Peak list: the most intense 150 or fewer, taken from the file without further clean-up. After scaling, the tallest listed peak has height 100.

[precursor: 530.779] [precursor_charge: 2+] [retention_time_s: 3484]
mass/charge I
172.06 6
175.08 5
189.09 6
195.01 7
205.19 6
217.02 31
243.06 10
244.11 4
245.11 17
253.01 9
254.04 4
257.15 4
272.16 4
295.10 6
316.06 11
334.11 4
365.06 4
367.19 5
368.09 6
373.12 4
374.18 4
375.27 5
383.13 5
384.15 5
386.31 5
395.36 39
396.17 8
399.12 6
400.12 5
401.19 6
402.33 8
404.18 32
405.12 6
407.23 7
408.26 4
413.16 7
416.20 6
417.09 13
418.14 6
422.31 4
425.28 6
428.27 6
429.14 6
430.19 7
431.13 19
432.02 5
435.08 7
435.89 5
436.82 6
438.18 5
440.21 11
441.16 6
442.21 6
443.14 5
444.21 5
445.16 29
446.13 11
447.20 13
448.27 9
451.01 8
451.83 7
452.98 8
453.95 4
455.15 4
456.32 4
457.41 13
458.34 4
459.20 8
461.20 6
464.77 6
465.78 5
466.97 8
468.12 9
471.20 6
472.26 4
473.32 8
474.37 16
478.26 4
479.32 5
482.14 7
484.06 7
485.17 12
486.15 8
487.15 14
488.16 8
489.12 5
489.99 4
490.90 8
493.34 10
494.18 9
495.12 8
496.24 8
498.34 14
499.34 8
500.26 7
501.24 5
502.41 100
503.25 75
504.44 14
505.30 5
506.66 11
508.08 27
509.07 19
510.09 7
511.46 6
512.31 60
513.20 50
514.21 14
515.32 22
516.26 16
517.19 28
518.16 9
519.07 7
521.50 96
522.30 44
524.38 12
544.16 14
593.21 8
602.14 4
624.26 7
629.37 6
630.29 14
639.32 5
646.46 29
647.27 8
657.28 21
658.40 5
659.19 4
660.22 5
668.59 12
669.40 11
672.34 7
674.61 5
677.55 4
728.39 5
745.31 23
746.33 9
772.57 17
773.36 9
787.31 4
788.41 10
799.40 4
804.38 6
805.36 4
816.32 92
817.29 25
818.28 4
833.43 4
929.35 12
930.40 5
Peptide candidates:
1. MLADLLFTH | very high
Mods: none; Molecular formula: C49H77N11O13S; Theoretical neutral mass: 1059.5423 Da; Matched intensity: 28%; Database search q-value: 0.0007; Precursor neutral mass: 1059.543 Da; Order not fixed by the main ion series: T8-H9
What each peak is:
521.50  precursor-H2O++
816.32  y7
404.18  y3
217.02  a2
517.19  y4
817.29  y7 isotope
745.31  y6
657.28  b6
431.13  b4
245.11  b2
544.16  b5
630.29  y5
929.35  y8
316.06  b3
518.16  y4 isotope
746.33  y6 isotope
413.16  b4-H2O
804.38  b7
405.12  y3 isotope
639.32  b6-H2O
432.02  b4 isotope
930.40  y8 isotope
658.40  b6 isotope
805.36  b7 isotope
257.15  y2

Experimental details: The sample: run type: standard; material: synthetic tryptic peptide pool. Recorded with CID fragmentation (instrument: Orbitrap Fusion ETD). Fragments were measured at unit resolution, so match them within 0.5 m/z. The sample consists of synthetic peptides.